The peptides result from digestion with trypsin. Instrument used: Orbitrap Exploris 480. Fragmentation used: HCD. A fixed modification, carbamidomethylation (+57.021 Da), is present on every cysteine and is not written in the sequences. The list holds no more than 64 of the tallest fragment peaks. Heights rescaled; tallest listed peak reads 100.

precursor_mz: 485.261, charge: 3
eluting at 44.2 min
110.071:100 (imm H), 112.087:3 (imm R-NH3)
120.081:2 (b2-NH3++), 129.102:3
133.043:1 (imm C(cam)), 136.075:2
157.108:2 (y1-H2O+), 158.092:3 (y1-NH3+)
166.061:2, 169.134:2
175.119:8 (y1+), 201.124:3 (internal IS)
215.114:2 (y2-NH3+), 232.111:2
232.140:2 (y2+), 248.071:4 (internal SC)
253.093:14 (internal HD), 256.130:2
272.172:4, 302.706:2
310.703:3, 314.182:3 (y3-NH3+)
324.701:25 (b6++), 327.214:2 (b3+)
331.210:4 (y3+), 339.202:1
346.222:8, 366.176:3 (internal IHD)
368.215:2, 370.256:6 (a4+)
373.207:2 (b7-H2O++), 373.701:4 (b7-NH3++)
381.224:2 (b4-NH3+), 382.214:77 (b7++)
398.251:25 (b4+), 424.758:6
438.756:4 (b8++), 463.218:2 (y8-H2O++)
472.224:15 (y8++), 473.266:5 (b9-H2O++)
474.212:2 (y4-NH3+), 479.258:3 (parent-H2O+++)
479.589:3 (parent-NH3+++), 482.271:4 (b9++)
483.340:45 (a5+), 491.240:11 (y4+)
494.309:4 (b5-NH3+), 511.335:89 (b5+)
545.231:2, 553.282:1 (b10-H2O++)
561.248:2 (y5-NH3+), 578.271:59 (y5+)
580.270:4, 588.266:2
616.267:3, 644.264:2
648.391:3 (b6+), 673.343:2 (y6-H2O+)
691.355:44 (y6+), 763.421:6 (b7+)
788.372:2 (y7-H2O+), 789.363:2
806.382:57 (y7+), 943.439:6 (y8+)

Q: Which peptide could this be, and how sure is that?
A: RVAAIHDISCVGR, 99%

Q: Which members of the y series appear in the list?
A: y1, y2, y3, y4, y5, y6, y7 and y8.

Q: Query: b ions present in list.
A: b3, b4, b5, b6, b7, b8 and b9.

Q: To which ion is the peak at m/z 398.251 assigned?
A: What appears at m/z 398.251 is b4+, namely the first 4 residues (RVAA), charge 1+.